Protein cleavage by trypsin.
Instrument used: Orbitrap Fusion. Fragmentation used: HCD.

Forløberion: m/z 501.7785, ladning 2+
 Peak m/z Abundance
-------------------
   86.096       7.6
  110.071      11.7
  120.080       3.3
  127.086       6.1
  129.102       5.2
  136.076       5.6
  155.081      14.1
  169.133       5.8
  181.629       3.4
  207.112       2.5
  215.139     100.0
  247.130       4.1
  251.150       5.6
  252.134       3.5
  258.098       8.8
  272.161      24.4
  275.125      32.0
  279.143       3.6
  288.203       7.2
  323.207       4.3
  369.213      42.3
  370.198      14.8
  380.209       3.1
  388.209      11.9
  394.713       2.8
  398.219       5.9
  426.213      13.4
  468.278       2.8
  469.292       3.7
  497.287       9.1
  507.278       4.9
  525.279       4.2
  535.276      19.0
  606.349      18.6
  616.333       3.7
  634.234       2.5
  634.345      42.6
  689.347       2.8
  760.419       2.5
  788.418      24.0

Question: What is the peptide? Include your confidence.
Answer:
1. HHLFVPGPV, probability 99%

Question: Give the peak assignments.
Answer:
86.096 Imm-L/I
110.071 Imm-H
120.080 Imm-F
127.086 internal-PG-CO
155.081 internal-PG
215.139 y2
247.130 a2
251.150 internal-HL
252.134 internal-PGP
272.161 y3
275.125 b2
369.213 y4
370.198 b3-H2O
388.209 b3
394.713 b7^2
398.219 internal-HLF
468.278 y5
497.287 internal-HLFV
535.276 b4
606.349 a5
616.333 b5-H2O
634.345 b5
760.419 a7
788.418 b7

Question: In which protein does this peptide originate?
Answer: Serine--glyoxylate aminotransferase (AGT1, Q56YA5), residues 10 to 18; number of other genes with the same peptide: 1.

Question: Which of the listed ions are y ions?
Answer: y2, y3, y4 and y5.

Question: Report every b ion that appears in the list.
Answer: b2, b3, b4, b5 and b7.